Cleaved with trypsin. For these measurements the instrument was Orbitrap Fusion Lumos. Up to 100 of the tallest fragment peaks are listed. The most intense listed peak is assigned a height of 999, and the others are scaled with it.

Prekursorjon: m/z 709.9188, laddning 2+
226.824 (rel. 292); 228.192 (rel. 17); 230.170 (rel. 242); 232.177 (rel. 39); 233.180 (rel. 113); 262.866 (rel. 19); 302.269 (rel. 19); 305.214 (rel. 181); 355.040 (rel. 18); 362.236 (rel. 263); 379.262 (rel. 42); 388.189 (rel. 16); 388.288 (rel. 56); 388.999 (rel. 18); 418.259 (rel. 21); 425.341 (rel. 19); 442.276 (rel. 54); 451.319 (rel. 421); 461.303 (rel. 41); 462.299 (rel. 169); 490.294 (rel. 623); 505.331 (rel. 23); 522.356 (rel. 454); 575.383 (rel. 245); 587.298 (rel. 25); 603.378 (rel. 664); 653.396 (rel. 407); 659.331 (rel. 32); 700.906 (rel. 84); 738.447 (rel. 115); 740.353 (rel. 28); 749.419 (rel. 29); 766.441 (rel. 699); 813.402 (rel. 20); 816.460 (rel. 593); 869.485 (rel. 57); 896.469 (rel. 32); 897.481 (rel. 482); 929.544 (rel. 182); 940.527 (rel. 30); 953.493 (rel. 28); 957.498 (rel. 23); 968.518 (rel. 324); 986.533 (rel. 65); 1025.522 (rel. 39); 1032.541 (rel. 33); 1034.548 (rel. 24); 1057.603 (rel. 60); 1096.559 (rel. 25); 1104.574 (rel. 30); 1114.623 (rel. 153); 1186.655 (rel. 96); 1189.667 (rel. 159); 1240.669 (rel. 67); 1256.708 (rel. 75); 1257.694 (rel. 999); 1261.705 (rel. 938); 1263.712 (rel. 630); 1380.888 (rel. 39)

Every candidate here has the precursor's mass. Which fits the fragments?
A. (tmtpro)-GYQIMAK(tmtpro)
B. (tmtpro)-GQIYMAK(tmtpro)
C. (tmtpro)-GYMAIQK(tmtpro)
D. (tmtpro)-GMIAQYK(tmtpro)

Choose B, (tmtpro)-GQIYMAK(tmtpro). Count of matched b and y ions: 8 for A, 12 for B, 4 for C and 4 for D.

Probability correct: 99%
Annotated peaks: 305.214 (tag ion); 362.236 (b1); 451.319 (y1); 462.299 (a2); 490.294 (b2); 505.331 (y2-17); 522.356 (y2); 575.383 (a3); 603.378 (b3); 653.396 (y3); 738.447 (a4); 749.419 (b4-17); 766.441 (b4); 816.460 (y4); 869.485 (a5); 897.481 (b5); 929.544 (y5); 940.527 (a6); 968.518 (b6); 1057.603 (y6)